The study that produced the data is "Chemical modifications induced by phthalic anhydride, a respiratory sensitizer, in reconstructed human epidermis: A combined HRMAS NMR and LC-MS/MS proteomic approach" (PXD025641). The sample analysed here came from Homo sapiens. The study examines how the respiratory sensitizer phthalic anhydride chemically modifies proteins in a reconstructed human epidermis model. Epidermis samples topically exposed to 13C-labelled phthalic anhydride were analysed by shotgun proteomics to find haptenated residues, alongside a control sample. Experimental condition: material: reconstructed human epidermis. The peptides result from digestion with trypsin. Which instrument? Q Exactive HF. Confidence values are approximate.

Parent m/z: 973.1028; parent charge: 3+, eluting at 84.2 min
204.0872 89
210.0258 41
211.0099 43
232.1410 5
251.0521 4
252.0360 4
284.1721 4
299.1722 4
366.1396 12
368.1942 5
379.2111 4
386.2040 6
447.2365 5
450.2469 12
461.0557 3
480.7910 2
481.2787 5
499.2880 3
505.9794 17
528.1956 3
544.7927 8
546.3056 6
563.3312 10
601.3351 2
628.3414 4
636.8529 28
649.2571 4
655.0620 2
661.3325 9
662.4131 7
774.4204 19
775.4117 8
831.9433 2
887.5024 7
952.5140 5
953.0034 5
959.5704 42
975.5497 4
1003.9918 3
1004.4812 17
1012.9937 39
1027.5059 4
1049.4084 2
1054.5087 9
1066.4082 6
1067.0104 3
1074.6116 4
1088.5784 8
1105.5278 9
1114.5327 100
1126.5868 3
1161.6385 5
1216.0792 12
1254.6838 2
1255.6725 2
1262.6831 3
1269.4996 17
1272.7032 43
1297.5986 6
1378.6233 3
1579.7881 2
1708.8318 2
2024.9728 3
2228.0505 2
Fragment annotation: 1114.5327 [Y1^2] | 204.0872 [HexNAc oxonium] | 959.5704 [y9] | 1012.9937 [Y0^2] | 366.1396 [HexHexNAc oxonium] | 1216.0792 [Y2^2] | 450.2469 [y4] | 563.3312 [y5] | 1066.4082 [b10] | 546.3056 [y5-17] | 232.1410 [y2] | 1161.6385 [y11] | 379.2111 [y3] | 1074.6116 [y10] | 649.2571 [b6] | 528.1956 [Hex2HexNAc oxonium] | 1262.6831 [y12] | 2024.9728 [Y0] | 2228.0505 [Y1]
Rank 1: SSC[Carbamidomethyl]GKEN[Glycan:HexNAc2Hex3]TSDPSLVIAFGR
Estimated probability: 90%
Other possibilities: none
Calculated mass: 2916.2805 Da; Intensity explained: 48%; Bonds covered: 9 of 18; Measured neutral mass: 2916.287 Da; Stretches of unproven order: S1-E6, P11-V14, G18-R19